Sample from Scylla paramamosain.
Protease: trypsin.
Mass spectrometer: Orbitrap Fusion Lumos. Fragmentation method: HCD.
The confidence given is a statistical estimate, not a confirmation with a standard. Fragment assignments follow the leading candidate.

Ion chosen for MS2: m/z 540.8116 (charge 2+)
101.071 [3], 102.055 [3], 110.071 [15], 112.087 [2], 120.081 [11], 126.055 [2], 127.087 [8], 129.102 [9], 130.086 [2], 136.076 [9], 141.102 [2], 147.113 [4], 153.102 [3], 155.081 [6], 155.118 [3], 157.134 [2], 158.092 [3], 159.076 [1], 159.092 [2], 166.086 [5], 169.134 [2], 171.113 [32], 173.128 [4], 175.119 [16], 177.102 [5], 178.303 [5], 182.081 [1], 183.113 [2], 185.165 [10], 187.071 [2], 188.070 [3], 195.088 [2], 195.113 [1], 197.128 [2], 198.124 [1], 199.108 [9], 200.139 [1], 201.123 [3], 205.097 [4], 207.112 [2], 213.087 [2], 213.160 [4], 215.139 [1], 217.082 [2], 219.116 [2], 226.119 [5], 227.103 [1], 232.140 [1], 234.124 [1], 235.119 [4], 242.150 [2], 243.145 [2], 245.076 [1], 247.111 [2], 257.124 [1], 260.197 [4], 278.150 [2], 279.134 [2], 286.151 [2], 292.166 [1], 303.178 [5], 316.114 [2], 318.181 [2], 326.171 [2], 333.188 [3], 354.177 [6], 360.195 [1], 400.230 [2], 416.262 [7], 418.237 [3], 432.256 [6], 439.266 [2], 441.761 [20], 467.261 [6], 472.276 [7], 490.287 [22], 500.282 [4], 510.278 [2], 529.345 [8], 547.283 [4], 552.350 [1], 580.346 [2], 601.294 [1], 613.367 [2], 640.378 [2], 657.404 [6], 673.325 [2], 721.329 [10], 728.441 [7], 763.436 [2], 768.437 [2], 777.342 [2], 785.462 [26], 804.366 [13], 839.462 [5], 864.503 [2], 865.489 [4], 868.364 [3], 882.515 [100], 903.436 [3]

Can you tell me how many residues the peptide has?
11 residues in total.

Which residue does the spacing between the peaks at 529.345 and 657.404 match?
The distance between the peaks is 128.059, which fits the residue mass of glutamine (Q), 128.059.

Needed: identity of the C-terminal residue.
Arginine, R.

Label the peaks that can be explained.
m/z 175.12: y1+
m/z 303.18: y3+
m/z 416.26: y4+
m/z 529.35: y5+
m/z 657.40: y6+
m/z 728.44: y7+
m/z 785.46: y8+
m/z 882.52: y9+
m/z 441.76: y9++
m/z 490.29: y10++
m/z 199.11: b2+
m/z 158.09: y1-NH3+
m/z 286.15: y3-NH3+
m/z 640.38: y6-NH3+
m/z 768.44: y8-NH3+
m/z 865.49: y9-NH3+
m/z 278.15: b3-H2O+
m/z 171.11: a2+
m/z 127.09: internal PG-CO
m/z 155.08: internal PG
m/z 195.11: internal PP
m/z 226.12: internal PGA
m/z 242.15: internal QL
m/z 257.12: internal GAQ
m/z 354.18: internal PGAQ
m/z 467.26: internal PGAQL
m/z 580.35: internal PGAQLI
m/z 101.07: Q immonium
m/z 112.09: R-NH3 immonium

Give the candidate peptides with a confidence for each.
  TPPGAQLIGAR: confident, 99%

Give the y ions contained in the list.
y1, y3, y4, y5, y6, y7, y8, y9 and y10.

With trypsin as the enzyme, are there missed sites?
No, none.

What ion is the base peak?
At m/z 882.515: y9+, corresponding to the last 9 residues (PGAQLIGAR), charge 1+.